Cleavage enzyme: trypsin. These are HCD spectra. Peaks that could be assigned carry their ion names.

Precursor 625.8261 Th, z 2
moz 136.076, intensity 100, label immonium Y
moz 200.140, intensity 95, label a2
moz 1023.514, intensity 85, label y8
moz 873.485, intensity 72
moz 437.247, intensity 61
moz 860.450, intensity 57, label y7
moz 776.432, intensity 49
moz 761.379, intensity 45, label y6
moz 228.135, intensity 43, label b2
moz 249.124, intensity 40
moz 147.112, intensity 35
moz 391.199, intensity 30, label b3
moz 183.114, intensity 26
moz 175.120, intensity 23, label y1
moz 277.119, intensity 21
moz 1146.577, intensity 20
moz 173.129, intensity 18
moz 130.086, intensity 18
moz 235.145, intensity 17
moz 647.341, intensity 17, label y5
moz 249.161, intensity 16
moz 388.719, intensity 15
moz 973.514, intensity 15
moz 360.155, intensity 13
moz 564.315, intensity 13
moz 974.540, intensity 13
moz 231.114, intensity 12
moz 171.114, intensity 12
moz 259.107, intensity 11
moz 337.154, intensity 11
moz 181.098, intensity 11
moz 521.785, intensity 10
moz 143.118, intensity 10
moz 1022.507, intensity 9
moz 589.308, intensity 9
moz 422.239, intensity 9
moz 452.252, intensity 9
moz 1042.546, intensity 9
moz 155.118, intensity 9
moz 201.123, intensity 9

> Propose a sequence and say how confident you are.
NLYVNTLEER - high

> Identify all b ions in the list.
b2 and b3.

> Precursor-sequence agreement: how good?
Error in ppm: +5.9 (calculated m/z 625.8224).

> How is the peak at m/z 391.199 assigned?
The ion b3 gives the peak at m/z 391.199; it corresponds to the first 3 residues (NLY), charge 1+.

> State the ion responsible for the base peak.
m/z 136.076 represents immonium Y, namely the immonium ion of tyrosine.